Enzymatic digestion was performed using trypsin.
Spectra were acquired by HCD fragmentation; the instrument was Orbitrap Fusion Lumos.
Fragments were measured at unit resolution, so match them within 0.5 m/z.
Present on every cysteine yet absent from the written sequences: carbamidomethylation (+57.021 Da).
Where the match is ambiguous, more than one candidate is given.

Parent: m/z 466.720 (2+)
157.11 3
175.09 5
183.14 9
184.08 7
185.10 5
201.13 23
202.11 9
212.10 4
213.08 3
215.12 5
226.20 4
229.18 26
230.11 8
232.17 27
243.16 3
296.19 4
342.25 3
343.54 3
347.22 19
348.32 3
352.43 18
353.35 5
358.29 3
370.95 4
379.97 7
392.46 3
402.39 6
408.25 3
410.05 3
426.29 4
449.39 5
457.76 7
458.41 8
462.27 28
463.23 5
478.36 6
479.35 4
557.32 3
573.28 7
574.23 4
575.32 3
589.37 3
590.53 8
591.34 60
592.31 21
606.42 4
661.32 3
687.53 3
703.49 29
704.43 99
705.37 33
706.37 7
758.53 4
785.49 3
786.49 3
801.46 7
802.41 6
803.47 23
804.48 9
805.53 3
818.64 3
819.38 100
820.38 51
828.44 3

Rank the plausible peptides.
IDIEDDGR (very strong)

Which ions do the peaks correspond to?
ion	m/z
y1	175.09
a2	201.13
y2-NH3	215.12
b2	229.18
y2	232.17
b3	342.25
y3	347.22
y4	462.27
y4 isotope	463.23
y5-H2O	573.28
y5	591.34
y5 isotope	592.31
y6	704.43
y6 isotope	705.37
y7-H2O	801.46
y7	819.38
y7 isotope	820.38

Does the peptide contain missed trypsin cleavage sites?
It has none.

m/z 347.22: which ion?
The peak at m/z 347.22 is y3: the last 3 residues (DGR), charge 1+.

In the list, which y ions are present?
y1, y2, y3, y4, y5, y6 and y7.

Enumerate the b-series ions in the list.
b2 and b3.